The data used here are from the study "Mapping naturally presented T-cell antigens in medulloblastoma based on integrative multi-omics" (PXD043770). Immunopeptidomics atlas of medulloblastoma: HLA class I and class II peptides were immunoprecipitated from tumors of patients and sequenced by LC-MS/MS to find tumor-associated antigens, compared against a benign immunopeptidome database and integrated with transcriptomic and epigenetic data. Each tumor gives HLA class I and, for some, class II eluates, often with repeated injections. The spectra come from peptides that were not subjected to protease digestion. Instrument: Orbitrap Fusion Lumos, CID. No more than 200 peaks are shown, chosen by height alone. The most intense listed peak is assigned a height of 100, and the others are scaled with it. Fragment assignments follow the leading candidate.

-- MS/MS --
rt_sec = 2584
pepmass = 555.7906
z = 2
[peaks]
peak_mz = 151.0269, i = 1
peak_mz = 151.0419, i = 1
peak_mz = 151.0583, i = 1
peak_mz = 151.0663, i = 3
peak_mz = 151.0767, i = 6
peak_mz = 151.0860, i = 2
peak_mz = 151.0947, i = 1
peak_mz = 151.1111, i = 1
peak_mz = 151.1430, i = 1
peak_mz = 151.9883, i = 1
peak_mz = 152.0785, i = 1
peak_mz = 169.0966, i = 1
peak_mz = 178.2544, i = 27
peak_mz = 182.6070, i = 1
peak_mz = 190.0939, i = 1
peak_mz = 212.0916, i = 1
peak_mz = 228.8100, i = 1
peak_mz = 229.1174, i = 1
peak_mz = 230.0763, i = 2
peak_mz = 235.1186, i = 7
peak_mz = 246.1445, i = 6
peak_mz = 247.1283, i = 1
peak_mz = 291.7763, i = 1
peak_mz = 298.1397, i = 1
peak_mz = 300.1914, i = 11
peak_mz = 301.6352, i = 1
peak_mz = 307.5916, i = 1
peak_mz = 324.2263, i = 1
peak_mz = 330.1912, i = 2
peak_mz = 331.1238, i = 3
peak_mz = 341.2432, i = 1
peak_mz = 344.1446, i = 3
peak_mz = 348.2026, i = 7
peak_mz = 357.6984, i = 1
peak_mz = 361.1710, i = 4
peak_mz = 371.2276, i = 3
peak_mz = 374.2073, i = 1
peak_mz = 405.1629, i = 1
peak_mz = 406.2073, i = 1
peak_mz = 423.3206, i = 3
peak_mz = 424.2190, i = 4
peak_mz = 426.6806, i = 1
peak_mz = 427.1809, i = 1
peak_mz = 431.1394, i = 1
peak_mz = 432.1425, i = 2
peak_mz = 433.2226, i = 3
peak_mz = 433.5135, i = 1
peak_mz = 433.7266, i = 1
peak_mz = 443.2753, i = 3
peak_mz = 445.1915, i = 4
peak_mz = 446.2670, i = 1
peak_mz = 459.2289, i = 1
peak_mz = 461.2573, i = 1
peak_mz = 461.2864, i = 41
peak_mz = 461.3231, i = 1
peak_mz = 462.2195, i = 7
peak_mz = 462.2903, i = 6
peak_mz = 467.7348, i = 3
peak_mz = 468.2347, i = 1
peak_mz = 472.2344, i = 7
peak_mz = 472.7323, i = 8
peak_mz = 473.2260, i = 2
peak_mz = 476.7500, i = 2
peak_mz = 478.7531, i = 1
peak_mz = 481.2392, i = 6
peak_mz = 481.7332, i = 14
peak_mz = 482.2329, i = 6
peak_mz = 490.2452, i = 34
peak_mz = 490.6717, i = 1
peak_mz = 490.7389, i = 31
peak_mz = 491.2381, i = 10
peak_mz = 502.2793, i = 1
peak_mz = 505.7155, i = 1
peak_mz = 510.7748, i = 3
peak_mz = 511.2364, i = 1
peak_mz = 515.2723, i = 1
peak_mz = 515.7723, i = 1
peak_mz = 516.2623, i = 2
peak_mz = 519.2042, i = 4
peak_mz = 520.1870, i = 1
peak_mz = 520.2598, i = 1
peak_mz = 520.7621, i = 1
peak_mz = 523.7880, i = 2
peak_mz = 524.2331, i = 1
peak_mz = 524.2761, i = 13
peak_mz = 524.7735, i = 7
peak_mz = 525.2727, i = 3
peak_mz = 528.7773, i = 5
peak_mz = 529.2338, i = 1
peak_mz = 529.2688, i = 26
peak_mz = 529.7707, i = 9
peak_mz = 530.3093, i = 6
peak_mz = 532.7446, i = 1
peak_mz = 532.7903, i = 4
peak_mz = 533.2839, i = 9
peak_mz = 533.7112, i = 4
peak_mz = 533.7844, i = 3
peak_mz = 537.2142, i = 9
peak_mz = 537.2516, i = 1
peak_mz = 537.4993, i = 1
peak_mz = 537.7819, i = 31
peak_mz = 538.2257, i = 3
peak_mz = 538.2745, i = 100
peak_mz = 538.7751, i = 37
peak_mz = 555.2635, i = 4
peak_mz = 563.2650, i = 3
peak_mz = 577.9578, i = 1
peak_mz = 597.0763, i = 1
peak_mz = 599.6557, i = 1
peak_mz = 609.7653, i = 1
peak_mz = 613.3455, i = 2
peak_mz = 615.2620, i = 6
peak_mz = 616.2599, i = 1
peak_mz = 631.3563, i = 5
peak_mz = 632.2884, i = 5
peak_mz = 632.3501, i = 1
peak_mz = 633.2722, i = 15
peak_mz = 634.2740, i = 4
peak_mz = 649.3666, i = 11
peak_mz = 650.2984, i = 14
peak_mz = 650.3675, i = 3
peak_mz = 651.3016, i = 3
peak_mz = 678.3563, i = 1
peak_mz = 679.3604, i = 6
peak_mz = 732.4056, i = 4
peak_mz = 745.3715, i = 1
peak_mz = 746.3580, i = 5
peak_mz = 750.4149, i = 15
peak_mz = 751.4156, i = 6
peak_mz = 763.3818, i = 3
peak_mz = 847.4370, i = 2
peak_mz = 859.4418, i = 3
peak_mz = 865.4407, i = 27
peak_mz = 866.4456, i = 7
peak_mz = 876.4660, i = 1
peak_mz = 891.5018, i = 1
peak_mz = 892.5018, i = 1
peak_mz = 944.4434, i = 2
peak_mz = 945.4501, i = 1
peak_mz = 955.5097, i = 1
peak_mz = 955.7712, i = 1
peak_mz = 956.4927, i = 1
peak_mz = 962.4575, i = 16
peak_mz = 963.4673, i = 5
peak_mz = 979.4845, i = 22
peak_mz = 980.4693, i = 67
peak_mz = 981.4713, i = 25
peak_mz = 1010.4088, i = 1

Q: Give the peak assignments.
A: 229.1174: y2-17 | 230.0763: internal-DN | 235.1186: b2 | 246.1445: y2 | 324.2263: internal-PII | 330.1912: b3-18 | 331.1238: internal-TDN | 344.1446: y3-17 | 348.2026: b3 | 361.1710: y3 | 405.1629: internal-STTD | 424.2190: b8-18^2 | 433.2226: b8^2 | 433.7266: b8^2 iso1 | 443.2753: b4-18 | 445.1915: y4-17 | 461.2864: b4 | 462.2195: y4 | 462.2903: b4 iso1 | 481.2392: b9-18^2 | 481.7332: b9-17^2 | 482.2329: b9-17^2 iso1 | 490.2452: b9^2 | 530.3093: b5-18 | 563.2650: y5 | 631.3563: b6-18 | 632.2884: y6-18 | 633.2722: y6-17 | 634.2740: y6-17 iso1 | 649.3666: b6 | 650.2984: y6 | 650.3675: b6 iso1 | 651.3016: y6 iso1 | 732.4056: b7-18 | 745.3715: y7-18 | 746.3580: y7-17 | 750.4149: b7 | 751.4156: b7 iso1 | 763.3818: y7 | 847.4370: b8-18 | 859.4418: y8-17 | 865.4407: b8 | 866.4456: b8 iso1 | 876.4660: y8 | 955.5097: y9-18 | 956.4927: y9-17 | 962.4575: b9-17 | 963.4673: b9-17 iso1 | 979.4845: b9

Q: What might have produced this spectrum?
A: HPIISTTDNL
Estimated confidence: very high

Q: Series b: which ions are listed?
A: b2, b3, b4, b6, b7, b8 and b9.